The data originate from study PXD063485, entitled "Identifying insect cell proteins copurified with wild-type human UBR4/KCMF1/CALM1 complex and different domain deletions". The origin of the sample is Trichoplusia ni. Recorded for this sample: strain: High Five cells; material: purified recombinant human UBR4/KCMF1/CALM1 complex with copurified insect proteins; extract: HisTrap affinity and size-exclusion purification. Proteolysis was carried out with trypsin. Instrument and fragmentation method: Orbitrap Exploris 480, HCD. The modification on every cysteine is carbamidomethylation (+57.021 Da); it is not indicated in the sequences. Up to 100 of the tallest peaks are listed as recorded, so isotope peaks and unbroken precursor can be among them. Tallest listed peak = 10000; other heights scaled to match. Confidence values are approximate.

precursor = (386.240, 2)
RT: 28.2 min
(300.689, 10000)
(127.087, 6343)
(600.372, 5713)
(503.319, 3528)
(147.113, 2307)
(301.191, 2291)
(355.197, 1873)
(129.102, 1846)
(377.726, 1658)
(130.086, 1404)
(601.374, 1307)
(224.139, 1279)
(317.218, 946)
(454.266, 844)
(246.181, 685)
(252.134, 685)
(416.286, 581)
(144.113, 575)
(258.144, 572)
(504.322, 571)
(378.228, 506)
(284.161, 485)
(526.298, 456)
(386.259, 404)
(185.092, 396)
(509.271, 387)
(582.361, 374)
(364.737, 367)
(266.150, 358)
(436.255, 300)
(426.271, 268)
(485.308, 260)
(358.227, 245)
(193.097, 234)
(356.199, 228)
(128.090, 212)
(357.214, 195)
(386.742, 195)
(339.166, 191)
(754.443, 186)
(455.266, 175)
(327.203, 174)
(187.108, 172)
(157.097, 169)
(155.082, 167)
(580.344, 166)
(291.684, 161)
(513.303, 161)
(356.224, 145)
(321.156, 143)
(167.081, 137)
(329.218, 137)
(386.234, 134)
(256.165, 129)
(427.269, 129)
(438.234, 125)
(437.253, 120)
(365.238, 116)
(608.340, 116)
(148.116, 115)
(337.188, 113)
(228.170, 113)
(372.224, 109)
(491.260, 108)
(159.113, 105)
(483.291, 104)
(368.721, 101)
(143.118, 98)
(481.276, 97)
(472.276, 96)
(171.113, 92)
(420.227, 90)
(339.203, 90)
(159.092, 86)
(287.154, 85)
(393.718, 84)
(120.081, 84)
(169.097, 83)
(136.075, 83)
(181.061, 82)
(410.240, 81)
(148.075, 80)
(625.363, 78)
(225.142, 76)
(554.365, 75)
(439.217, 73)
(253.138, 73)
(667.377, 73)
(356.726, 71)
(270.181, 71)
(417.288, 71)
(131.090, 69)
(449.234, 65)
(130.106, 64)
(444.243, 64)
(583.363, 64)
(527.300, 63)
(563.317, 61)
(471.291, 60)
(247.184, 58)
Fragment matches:
y1-H2O: 129.102
y1-NH3: 130.086
y1-H2O 13C: 130.106
y1-NH3 13C: 131.090
int(VA-CO): 143.118
a1: 144.113
y1: 147.113
y1 13C: 148.116
int(PS-CO): 157.097
int(SV-CO): 159.113
int(PS-H2O): 167.081
int(SV-H2O): 169.097
int(VA): 171.113
int(PS): 185.092
int(SV): 187.108
y2-H2O: 228.170
y2: 246.181
y2 13C: 247.184
b2-NH3: 252.134
b2-NH3 13C: 253.138
int(SVA): 258.144
int(PSV-H2O): 266.150
int(VAV): 270.181
int(PSV): 284.161
y6-H2O^2+: 291.684
y6^2+: 300.689
y6^2+ 13C: 301.191
y3: 317.218
b3-NH3: 339.166
int(PSVA): 355.197
int(PSVA) 13C: 356.199
int(SVAV): 357.214
p-NH3^2+: 377.726
p-NH3^2+ 13C: 378.228
y4: 416.286
y4 13C: 417.288
b4-H2O: 437.253
b4-NH3: 438.234
int(PSVAV): 454.266
int(PSVAV) 13C: 455.266
y5-H2O: 485.308
y5: 503.319
y5 13C: 504.322
b5-NH3: 509.271
b5: 526.298
b5 13C: 527.300
y6-H2O: 582.361
y6-H2O 13C: 583.363
y6: 600.372
y6 13C: 601.374
b6-NH3: 608.340
b6: 625.363
Candidates:
- (+43.01)-KPSVAVK (prob. 90%)
Modified residues: carbamylation on the N-terminus
Explained intensity: 76%
Bonds covered: 6 of 6
Protein's organism: Trichoplusia ni
Precursor neutral mass: 770.465 Da